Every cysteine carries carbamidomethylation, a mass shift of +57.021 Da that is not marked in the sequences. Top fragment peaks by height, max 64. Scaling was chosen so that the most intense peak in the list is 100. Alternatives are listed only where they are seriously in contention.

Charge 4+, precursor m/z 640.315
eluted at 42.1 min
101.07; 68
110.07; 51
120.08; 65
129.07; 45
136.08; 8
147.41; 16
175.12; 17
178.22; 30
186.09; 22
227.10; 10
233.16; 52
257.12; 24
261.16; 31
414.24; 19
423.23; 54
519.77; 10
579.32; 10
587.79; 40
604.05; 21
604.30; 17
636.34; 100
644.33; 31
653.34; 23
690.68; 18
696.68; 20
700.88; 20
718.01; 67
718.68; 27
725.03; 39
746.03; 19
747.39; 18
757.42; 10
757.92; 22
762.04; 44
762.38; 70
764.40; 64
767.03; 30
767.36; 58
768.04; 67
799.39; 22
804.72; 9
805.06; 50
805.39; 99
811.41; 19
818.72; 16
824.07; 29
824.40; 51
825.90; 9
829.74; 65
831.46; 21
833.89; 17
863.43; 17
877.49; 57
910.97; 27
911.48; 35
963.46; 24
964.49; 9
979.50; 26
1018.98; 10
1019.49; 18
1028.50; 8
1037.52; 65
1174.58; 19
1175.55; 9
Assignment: AGQESQHCFLLLHCLQGGVFTR
ID confidence: 99%
Formula: C111H172N34O32S2 | Theoretical neutral mass: 2557.2318 Da | Share of listed intensity explained: 56% | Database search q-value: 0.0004
Assigned peaks:
101.07; 68 "a2"
110.07; 51 "immonium H"
120.08; 65 "immonium F"
129.07; 45 "b2"
136.08; 8 "unassigned"
147.41; 16 "unassigned"
175.12; 17 "y1"
178.22; 30 "unassigned"
186.09; 22 "internal GQ"
227.10; 10 "unassigned"
233.16; 52 "internal FL-CO"
257.12; 24 "b3"
261.16; 31 "internal FL"
414.24; 19 "unassigned"
423.23; 54 "y3"
519.77; 10 "unassigned"
579.32; 10 "y5"
587.79; 40 "y10 2+"
604.05; 21 "unassigned"
604.30; 17 "unassigned"
636.34; 100 "y6"
644.33; 31 "y11 2+"
653.34; 23 "y16 3+"
690.68; 18 "unassigned"
696.68; 20 "unassigned"
700.88; 20 "y12 2+"
718.01; 67 "unassigned"
718.68; 27 "unassigned"
725.03; 39 "y18 3+"
746.03; 19 "unassigned"
747.39; 18 "y7-NH3"
757.42; 10 "y13 2+"
757.92; 22 "unassigned"
762.04; 44 "unassigned"
762.38; 70 "unassigned"
764.40; 64 "y7"
767.03; 30 "unassigned"
767.36; 58 "unassigned"
768.04; 67 "y19 3+"
799.39; 22 "unassigned"
804.72; 9 "unassigned"
805.06; 50 "unassigned"
805.39; 99 "unassigned"
811.41; 19 "unassigned"
818.72; 16 "unassigned"
824.07; 29 "unassigned"
824.40; 51 "unassigned"
825.90; 9 "unassigned"
829.74; 65 "y21 3+"
831.46; 21 "unassigned"
833.89; 17 "unassigned"
863.43; 17 "unassigned"
877.49; 57 "y8"
910.97; 27 "y15 2+"
911.48; 35 "y15 2+ isotope"
963.46; 24 "unassigned"
964.49; 9 "unassigned"
979.50; 26 "y16 2+"
1018.98; 10 "b18 2+"
1019.49; 18 "y9-H2O"
1028.50; 8 "unassigned"
1037.52; 65 "y9"
1174.58; 19 "y10"
1175.55; 9 "unassigned"

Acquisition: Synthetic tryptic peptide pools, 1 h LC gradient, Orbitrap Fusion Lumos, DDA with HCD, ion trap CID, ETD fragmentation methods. Experimental condition: run type: standard; material: synthetic tryptic peptide pool. Tandem mass spectra were obtained by HCD. Sample: chemically synthesised peptides.